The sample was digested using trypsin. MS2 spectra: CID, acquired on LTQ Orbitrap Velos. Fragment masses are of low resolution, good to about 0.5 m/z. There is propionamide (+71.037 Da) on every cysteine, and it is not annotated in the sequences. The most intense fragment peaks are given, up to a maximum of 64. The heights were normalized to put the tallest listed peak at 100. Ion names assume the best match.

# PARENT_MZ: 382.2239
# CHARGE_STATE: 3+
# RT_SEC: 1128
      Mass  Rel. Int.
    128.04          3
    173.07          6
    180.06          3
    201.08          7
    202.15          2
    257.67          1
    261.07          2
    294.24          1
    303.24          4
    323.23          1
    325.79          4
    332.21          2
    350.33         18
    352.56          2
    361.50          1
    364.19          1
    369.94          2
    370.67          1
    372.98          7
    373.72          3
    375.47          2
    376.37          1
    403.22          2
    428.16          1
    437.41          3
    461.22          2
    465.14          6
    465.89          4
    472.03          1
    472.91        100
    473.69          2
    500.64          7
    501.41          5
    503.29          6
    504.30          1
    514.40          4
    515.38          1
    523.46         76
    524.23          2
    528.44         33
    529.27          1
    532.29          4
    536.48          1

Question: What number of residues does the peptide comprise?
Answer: Its length is 11 residues.

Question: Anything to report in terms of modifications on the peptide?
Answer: No.

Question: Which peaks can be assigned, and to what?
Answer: y5 532.29 | y8++ 437.41 | y9++ 472.91 | y10++ 523.46 | b2 201.08 | a2 173.07

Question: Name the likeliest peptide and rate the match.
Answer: {"VTAEVIEAGKK": 0.99}

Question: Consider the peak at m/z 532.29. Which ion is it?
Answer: m/z 532.29 is identified as y5, representing the last 5 residues (EAGKK), charge 1+.